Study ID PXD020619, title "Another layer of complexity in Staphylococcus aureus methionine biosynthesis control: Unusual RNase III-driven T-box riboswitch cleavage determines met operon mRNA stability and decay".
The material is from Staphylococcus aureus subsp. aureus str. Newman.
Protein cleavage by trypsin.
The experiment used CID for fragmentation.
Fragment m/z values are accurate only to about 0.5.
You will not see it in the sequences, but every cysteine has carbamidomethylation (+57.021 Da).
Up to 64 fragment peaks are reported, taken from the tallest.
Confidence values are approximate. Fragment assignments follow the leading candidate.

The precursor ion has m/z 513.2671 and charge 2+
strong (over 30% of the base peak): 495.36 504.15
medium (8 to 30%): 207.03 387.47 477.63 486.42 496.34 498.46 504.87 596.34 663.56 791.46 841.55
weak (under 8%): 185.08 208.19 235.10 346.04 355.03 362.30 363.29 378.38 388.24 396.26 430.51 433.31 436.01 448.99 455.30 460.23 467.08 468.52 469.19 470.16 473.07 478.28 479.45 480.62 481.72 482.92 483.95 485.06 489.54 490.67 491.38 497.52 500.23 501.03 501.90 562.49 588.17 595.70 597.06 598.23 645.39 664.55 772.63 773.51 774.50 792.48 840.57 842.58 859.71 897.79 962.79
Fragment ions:
362.30 → y3+
433.31 → y4+
663.56 → y6+
791.46 → y7+
477.63 → y8++
235.10 → b2+
363.29 → b3+
645.39 → y6-H2O+
773.51 → y7-H2O+
387.47 → y7-H2O++
346.04 → b3-NH3+
207.03 → a2+
504.15 → prec-H2O++
664.55 → y6+ iso1
792.48 → y7+ iso1
Top hit: AYQTEASKK
Confidence in the match: very high
Chemical formula: C44H72N12O16
Monoisotopic mass: 1024.5189 Da
Precursor mass error: +0.7 ppm
Matched intensity: 38%
Bonds covered: 5 of 8
Protein: Leucine--tRNA ligase (leuS, A6QHU1)
Position in protein: 281-289
Species: Staphylococcus aureus
Precursor neutral mass: 1024.520 Da